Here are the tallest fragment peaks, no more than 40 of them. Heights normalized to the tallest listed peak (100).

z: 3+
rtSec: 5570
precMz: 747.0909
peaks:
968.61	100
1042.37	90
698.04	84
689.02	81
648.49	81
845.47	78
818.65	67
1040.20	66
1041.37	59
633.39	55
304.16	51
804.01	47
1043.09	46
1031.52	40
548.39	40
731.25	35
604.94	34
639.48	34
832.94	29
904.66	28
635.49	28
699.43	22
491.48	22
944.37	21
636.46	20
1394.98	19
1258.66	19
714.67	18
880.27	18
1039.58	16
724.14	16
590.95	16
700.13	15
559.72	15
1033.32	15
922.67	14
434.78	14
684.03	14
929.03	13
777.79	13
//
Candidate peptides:
1) [+304.2071]-K[+304.2071]MINLSVPDTIDER: 0.99
Elemental formula: C85[13C]14H169N21[15N]4O30S | Precursor error: -1.4 ppm | Backbone bonds with an ion: 9 of 13 | Precursor neutral mass: 2238.251 Da
Identified fragments: 304.16: y2 | 434.78: b2²⁺ | 491.48: b3²⁺ | 548.39: b4²⁺ | 604.94: b5²⁺ | 633.39: y5 | 648.49: b6²⁺ | 689.02: b7-H2O²⁺ | 698.04: b7²⁺ | 804.01: b9²⁺ | 845.47: y7 | 944.37: y8 | 968.61: b12²⁺ | 1031.52: y9 | 1033.32: b13²⁺ | 1258.66: y11 | 1394.98: b7

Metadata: The sample was taken from Homo sapiens. Recorded for this sample: strain: HEK293T; material: cell lysate, soluble fraction after heating; treatment: thermal gradient 42-62 °C (PISA); fraction: 2. The enzyme used for digestion was trypsin. The fragmentation method was CID, and the measurements were made on Orbitrap Eclipse. Expect fragment mass errors of up to 0.5 m/z.